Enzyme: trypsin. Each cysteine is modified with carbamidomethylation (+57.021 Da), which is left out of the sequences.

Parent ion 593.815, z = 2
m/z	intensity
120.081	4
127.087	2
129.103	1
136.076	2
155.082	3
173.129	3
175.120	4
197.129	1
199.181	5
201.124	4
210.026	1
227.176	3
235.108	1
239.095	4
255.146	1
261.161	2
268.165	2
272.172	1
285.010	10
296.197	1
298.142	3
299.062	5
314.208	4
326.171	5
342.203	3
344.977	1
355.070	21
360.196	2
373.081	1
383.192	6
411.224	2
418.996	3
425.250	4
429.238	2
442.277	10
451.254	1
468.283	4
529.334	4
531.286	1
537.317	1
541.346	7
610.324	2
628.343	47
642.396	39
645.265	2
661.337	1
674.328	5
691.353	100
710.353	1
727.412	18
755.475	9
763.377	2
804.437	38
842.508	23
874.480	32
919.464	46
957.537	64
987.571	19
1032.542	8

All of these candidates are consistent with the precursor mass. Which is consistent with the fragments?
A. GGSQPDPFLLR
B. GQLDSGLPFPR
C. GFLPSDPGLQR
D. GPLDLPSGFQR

Candidate D. Tally of matched b and y ions: 1 for A, 2 for B, 1 for C and 8 for D.

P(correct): 0.99
Fragment annotation:
175.120: y1
691.353: y6
804.437: y7
919.464: y8
1032.542: y9
155.082: b2
268.165: b3
383.192: b4
674.328: y6-NH3
127.087: a2
326.171: int PLD
342.203: int LDL
120.081: imm(F)
Apparently also in the isolation window: SILFVPTSAPR [z=2] - b2 201.124, y2 272.172, b3 314.208, y5 531.286, y6 628.343, y7 727.412, y8 874.480